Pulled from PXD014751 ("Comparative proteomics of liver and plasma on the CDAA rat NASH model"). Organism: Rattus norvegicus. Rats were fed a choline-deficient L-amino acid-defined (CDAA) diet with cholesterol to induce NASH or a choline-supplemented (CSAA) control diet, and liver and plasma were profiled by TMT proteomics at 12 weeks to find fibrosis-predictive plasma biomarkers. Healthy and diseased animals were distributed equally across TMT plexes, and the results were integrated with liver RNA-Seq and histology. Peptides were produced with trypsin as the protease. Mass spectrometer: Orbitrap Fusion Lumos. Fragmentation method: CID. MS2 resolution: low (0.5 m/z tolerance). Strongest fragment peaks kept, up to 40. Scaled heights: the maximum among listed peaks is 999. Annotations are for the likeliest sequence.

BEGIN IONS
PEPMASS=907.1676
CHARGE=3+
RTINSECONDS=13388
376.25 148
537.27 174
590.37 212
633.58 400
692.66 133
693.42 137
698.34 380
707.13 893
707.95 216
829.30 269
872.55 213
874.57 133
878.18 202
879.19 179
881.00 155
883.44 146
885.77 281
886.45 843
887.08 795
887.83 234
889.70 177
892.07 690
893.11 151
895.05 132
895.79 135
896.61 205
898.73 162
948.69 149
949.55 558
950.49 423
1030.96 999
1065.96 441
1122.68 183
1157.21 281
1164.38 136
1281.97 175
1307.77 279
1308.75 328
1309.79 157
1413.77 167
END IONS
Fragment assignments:
| m/z | ion |
|---|---|
| 376.25 | y1 +K(tmt) |
| 590.37 | y3 +LT |
| 949.55 | y6 +PFD |
| 1307.77 | y9 +PFN |
| 633.58 | b7(2+) |
| 707.13 | b8(2+) +F |
| 829.30 | b10(2+) +PF |
| 886.45 | b11(2+) +N |
| 1065.96 | b14(2+) +PFD |
| 950.49 | y6 13C |
Best candidate: (tmt)-TFK(tmt)EAETFPFNPFDLTK(tmt)
Probability correct: 0.99
Modified residues: a TMT 6/10/11-plex tag on the N-terminus, a TMT 6/10/11-plex tag on K3 and a TMT 6/10/11-plex tag on K17
Formula: C121[13C]12H198N23[15N]3O34
Monoisotopic mass: 2718.4877 Da
Precursor mass error: -2.5 ppm
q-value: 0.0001
Organism: Rattus norvegicus
Neutral mass: 2718.481 Da
Stretches of unproven order: T1-T7, P9-F10, P12-D14, L15-T16